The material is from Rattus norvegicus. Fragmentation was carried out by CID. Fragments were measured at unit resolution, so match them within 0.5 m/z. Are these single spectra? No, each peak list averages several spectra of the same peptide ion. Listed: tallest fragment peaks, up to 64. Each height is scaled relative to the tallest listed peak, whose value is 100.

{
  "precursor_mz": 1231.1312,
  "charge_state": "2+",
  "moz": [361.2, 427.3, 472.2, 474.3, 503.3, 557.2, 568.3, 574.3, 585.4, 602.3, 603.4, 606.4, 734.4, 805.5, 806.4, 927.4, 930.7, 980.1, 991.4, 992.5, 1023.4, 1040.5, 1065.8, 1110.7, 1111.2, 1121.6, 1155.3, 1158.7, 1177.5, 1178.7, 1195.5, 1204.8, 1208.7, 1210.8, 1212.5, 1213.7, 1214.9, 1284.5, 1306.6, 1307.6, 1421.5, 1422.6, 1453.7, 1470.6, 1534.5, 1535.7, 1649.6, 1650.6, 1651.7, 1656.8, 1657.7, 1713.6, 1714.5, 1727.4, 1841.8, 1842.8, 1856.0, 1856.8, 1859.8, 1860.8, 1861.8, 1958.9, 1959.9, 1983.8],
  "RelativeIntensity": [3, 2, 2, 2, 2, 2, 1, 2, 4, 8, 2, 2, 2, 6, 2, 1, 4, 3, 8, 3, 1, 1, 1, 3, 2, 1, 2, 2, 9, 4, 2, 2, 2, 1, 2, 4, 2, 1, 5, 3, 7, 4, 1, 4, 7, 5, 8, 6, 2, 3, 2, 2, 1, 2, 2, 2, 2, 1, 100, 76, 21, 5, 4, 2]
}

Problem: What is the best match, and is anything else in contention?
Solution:
- LQNFVPIDLDEWWAQQFLAK	99%

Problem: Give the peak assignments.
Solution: 503.3 -> b4 | 585.4 -> b5-NH3 | 602.3 -> b5 | 603.4 -> b5 M+1 | 734.4 -> y6 | 805.5 -> y7 | 806.4 -> y7 M+1 | 930.7 -> y15++ | 980.1 -> y16++ | 991.4 -> y8 | 992.5 -> y8 M+1 | 1110.7 -> y18++ | 1155.3 -> b10 | 1177.5 -> y9 | 1178.7 -> y9 M+1 | 1284.5 -> b11 | 1306.6 -> y10 | 1307.6 -> y10 M+1 | 1421.5 -> y11 | 1422.6 -> y11 M+1 | 1470.6 -> b12 | 1534.5 -> y12 | 1535.7 -> y12 M+1 | 1649.6 -> y13 | 1650.6 -> y13 M+1 | 1656.8 -> b13 | 1657.7 -> b13 M+1 | 1841.8 -> y15-H2O | 1859.8 -> y15 | 1860.8 -> y15 M+1 | 1958.9 -> y16 | 1959.9 -> y16 M+1 | 1983.8 -> b16

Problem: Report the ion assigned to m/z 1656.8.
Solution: Peak m/z 1656.8 -> b13: the first 13 residues (LQNFVPIDLDEWW), charge 1+.

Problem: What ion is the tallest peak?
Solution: m/z 1859.8 = y15; the last 15 residues (PIDLDEWWAQQFLAK), charge 1+.

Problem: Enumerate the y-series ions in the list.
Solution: y6, y7, y8, y9, y10, y11, y12, y13, y15, y16 and y18.